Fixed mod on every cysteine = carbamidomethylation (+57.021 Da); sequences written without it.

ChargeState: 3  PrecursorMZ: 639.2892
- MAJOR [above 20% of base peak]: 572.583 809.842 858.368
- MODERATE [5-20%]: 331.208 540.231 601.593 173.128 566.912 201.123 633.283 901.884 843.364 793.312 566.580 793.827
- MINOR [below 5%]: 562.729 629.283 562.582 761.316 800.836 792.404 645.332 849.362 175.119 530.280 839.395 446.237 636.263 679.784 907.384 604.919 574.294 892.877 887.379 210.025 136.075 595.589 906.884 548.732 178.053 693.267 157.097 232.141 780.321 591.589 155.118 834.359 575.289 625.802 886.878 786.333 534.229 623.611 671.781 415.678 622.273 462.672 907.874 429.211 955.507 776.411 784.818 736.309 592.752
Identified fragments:
y_1: 175.119
y_2: 232.141
y_3: 331.208
y_4: 446.237
y_5: 574.294
y_7: 792.404
y_10++: 592.752
y_11++: 636.263
y_12++: 679.784
y_13++: 761.316
y_14++: 809.842
y_14+++: 540.231
y_15++: 858.368
y_15+++: 572.583
y_16++: 901.884
y_16+++: 601.593
b_2: 201.123
y_4-NH3: 429.211
y_14-H2O++: 800.836
y_15-H2O++: 849.362
y_16-H2O++: 892.877
a_2: 173.128
p-H2O+++: 633.283
internal VG: 157.097
imm Y: 136.075
Peptide: LSPPYSSPQEFAQDVGR with a calcium ion in place of two protons (+37.947 Da) (unlocalised) (prob. 90%)
Source protein: Transcription intermediary factor 1-beta (TRIM28, Q13263)
Protein positions: 751-767
Protein's organism: Homo sapiens

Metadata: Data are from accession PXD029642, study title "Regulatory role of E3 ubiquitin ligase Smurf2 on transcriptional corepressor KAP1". organism=Homo sapiens. Experimental condition: strain: HEK293T; material: cells; genotype: FLAG-KAP1 overexpression. The digestion used trypsin. Note that the data were acquired on Q Exactive with HCD fragmentation.